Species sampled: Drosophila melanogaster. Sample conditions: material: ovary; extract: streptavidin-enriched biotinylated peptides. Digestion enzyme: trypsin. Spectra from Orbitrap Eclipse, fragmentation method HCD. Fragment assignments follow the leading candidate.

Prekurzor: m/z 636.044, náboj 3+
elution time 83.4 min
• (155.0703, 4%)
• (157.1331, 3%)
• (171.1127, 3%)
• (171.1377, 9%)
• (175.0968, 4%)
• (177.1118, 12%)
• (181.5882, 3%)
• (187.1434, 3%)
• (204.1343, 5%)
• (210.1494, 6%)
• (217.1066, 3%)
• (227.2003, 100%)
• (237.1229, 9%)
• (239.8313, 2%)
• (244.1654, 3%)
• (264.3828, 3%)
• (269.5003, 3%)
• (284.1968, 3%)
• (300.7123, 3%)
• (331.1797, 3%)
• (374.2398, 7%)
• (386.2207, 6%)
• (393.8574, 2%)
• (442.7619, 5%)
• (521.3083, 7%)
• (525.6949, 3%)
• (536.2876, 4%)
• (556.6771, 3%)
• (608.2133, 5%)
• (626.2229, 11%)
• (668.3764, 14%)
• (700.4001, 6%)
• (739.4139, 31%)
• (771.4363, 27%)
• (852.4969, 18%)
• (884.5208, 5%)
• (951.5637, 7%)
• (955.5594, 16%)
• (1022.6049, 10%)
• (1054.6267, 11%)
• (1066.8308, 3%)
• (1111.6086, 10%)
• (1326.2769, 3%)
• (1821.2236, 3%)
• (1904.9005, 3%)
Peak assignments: 204.13 -> y2 +GK, 374.24 -> y4 +GL, 521.31 -> y5 +F, 668.38 -> y6 +F, 739.41 -> y7 +A, 852.50 -> y8 +L, 951.56 -> y9 +V, 1022.60 -> y10 +A, 700.40 -> b7, 771.44 -> b8 +A, 386.22 -> b8^2, 884.52 -> b9 +I, 442.76 -> b9^2, 955.56 -> b10 +A, 1054.63 -> b11 +V, 171.11 -> AV internal, 284.20 -> IAV internal
Best candidate: KLTATGQAIAVLAFFGLGK
Est. probability: 99%
PTMs: none
Molecular formula: C90H148N22O23
Theoretical neutral mass: 1905.1088 Da
Share of listed intensity explained: 45%
Source protein: SP1173 (SP1173, Q9NGV3)
Taxon: Drosophila melanogaster
Neutral mass: 1905.110 Da